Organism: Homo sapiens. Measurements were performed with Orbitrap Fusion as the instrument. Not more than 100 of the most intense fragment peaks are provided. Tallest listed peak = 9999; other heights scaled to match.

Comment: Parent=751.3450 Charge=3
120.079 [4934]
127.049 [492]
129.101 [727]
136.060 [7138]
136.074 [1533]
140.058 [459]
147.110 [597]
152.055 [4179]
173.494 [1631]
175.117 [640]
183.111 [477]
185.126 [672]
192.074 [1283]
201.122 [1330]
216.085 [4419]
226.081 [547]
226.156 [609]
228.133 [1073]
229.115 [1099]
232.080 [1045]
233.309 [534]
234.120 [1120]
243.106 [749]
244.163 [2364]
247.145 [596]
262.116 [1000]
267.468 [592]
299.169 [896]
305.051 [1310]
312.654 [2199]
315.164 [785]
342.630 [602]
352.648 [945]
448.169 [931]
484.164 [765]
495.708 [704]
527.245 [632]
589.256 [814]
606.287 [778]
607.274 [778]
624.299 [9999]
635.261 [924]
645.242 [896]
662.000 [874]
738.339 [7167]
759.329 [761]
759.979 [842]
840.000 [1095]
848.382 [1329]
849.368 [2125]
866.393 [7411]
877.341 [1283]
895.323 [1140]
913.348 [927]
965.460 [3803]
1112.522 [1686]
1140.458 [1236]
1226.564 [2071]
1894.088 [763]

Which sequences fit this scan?
QDSSTGSYSINFVQNPNNNR[Label:13C(6)15N(4)]
Reliability: 0.99

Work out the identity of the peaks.
185.13 y1, 299.17 y2, 527.25 y4, 624.30 y5, 312.65 y5 2+, 738.34 y6, 866.39 y7, 965.46 y8, 1112.52 y9, 1226.56 y10, 913.35 b9, 1140.46 b11, 607.27 y5-NH3, 849.37 y7-NH3, 226.08 b2-H2O, 645.24 b7-H2O, 895.32 b9-H2O, 183.11 int SI-H2O, 201.12 int SI, 228.13 int IN, 234.12 int NF-CO, 243.11 int QN, 247.15 int FV, 262.12 int NF, 315.16 int SIN, 120.08 F immonium, 136.07 Y immonium

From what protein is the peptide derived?
Tetratricopeptide repeat protein 1 (TTC1, Q99614), residues 273 to 292.

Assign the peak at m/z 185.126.
The peak at m/z 185.126 is assigned to y1, which represents the last residue (R), charge 1+.

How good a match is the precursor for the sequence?
With a calculated m/z of 751.3449, the error comes to +0.1 ppm.

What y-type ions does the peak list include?
y1, y2, y4, y5, y6, y7, y8, y9 and y10.